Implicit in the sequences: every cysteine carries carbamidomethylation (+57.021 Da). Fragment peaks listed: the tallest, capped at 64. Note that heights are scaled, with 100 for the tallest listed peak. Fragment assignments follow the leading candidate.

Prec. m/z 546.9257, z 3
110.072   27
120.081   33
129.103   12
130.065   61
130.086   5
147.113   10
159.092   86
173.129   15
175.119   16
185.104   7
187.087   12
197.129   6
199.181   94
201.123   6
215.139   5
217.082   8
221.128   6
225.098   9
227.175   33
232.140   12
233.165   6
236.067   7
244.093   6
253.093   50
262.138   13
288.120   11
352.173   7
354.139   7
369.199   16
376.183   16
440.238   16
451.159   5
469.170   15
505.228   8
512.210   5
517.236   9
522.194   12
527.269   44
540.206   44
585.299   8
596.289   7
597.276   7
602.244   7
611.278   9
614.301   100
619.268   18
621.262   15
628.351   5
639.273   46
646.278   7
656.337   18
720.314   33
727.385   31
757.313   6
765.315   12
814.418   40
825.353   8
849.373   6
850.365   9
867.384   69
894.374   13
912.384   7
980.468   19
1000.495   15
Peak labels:
175.12  y1
232.14  y2
369.20  y3
185.10  y3^2
440.24  y4
527.27  y5
614.30  y6
727.39  y7
814.42  y8
1000.50  y9
253.09  b2
354.14  b3
469.17  b4
540.21  b5
639.27  b6
825.35  b7
912.38  b8
352.17  y3-17
596.29  y6-18
597.28  y6-17
451.16  b4-18
522.19  b5-18
621.26  b6-18
894.37  b8-18
225.10  a2
512.21  a5
611.28  a6
173.13  internal SL-28
201.12  internal SL
217.08  internal TD
288.12  internal TDA
110.07  immonium H
159.09  immonium W
Peptide: DHTDAVWSLSSAHGR, near certain, 99%
Error: +0.4 ppm
Explained intensity: 56%
Bond coverage: 13 of 14
Protein match: SFRICE_002609 (LOC118265212, A0A2H1VCR1)
Neutral mass: 1637.755 Da

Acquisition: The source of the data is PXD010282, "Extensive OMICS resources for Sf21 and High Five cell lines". Species listed for the study: Spodoptera frugiperda and Trichoplusia ni. Conditions of this sample: strain: Sf21; material: cells; extract: tryptic peptides, high pH reversed-phase prefractionated; method: MaxQuant Andromeda peak list, HCD FTMS. Proteolytic enzyme: trypsin. Processing: isotope clusters collapsed and converted to charge 1; other peaks left as measured.